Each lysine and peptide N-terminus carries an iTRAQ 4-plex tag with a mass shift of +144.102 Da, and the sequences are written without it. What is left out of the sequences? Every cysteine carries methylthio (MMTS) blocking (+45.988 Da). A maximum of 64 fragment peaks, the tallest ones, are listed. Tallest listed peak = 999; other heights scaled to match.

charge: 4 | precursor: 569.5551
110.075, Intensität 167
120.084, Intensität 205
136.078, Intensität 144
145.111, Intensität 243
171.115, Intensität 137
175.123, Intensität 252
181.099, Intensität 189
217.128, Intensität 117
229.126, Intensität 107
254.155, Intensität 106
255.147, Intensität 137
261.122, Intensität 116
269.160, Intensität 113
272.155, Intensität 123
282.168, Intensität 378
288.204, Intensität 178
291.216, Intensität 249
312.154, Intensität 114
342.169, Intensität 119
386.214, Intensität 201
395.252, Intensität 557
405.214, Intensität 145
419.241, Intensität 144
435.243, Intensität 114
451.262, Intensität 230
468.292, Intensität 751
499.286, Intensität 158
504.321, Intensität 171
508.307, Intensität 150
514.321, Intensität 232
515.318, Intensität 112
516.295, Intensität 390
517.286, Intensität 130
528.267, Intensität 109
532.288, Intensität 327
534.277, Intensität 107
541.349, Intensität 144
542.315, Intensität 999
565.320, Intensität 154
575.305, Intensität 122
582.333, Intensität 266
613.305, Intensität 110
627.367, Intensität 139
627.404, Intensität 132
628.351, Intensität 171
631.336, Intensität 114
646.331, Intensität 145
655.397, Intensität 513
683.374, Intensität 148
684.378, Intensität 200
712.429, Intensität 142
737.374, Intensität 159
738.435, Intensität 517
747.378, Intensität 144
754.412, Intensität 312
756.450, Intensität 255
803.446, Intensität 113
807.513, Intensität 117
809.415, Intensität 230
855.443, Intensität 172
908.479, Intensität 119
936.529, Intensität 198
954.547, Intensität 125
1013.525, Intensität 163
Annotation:
* 288.204 = y2 +LR
* 435.243 = y3 +M(+15.99)
* 532.288 = y4 +P
* 646.331 = y5 +N
* 747.378 = y6 +T
* 282.168 = b1 +H
* 395.252 = b2 +L
* 542.315 = b3 +F
* 655.397 = b4 +I
* 756.450 = b5 +T
* 954.547 = b7 +PT
* 628.351 = b10(2+) +MLG
* 468.292 = y4-CH4SO
* 582.333 = y5-CH4SO
* 738.435 = b5-H2O
* 936.529 = b7-H2O
* 514.321 = a3
* 627.404 = a4
Best candidate: HLFITPTMLGTTATNPM(+15.99)LR
Reliability: near certain, 98%
Molecular formula: C98[13C]3H167N26[15N]O28S2; Backbone bonds with an ion: 12 of 18; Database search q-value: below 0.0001; Stretches of unproven order: P6-T7, M8-G10, T11-A13, L18-R19

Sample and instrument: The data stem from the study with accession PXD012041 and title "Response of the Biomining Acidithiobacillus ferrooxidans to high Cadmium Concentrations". Sample from Acidithiobacillus ferrooxidans ATCC 53993. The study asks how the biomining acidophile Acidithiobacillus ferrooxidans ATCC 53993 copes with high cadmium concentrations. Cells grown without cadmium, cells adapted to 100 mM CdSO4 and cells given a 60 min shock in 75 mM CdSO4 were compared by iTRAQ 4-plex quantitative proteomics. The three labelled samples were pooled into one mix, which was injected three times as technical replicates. The peptides result from digestion with trypsin. MS/MS acquired on TripleTOF 5600.